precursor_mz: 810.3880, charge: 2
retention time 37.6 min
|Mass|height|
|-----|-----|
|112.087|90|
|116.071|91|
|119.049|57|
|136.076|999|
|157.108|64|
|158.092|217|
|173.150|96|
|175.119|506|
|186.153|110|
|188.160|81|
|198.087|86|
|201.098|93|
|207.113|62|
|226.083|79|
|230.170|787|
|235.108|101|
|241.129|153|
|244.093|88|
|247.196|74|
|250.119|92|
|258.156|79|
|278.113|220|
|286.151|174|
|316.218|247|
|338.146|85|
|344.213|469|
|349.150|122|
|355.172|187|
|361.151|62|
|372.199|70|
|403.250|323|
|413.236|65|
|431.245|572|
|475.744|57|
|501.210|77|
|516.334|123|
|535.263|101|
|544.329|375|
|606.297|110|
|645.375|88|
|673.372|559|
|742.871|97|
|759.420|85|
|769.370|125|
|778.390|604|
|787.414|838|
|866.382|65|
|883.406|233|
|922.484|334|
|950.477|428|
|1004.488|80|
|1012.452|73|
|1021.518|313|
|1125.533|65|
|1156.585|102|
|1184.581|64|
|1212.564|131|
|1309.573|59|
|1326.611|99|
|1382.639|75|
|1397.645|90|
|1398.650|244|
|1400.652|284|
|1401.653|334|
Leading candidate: (+229.16)-NSLENYAYNM(+15.99)R
Match confidence: 0.99
Not ruled out: nothing close
Mass error: +0.1 ppm | Explained intensity: 77% | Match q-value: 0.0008
Peak labels: 136.076 -> immonium Y, 787.414 -> b5, 230.170 -> cleaved tag, 778.390 -> p-CH4SO++, 431.245 -> b2, 673.372 -> b4, 175.119 -> y1, 344.213 -> b1, 950.477 -> b6, 544.329 -> b3, 922.484 -> a6, 403.250 -> a2, 1021.518 -> b7, 316.218 -> a1, 883.406 -> y7-CH4SO, 278.113 -> internal NY, 158.092 -> y1-NH3, 1212.564 -> y10-CH4SO, 516.334 -> a3, 349.150 -> internal NYA, 606.297 -> y5-CH4SO, 1156.585 -> a8, 235.108 -> internal YA, 535.263 -> y4-CH4SO, 250.119 -> internal NY-CO, 112.087 -> immonium R-NH3, 645.375 -> a4, 244.093 -> internal EN, 759.420 -> a5, 1004.488 -> b7-NH3, 226.083 -> internal EN-H2O, 258.156 -> y2-CH4SO, 1012.452 -> y8-CH4SO, 372.199 -> y3-CH4SO, 413.236 -> b2-H2O, 1125.533 -> y9-CH4SO, 157.108 -> y1-H2O, 1184.581 -> b8, 207.113 -> internal YA-CO

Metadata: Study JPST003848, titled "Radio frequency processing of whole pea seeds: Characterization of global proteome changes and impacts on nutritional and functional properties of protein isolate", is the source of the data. Sample source (organism): Lathyrus oleraceus subsp. oleraceus. Experimental condition: material: seed protein isolate. Digestion was done with trypsin. Instrument used: Q Exactive. Fragmentation used: HCD.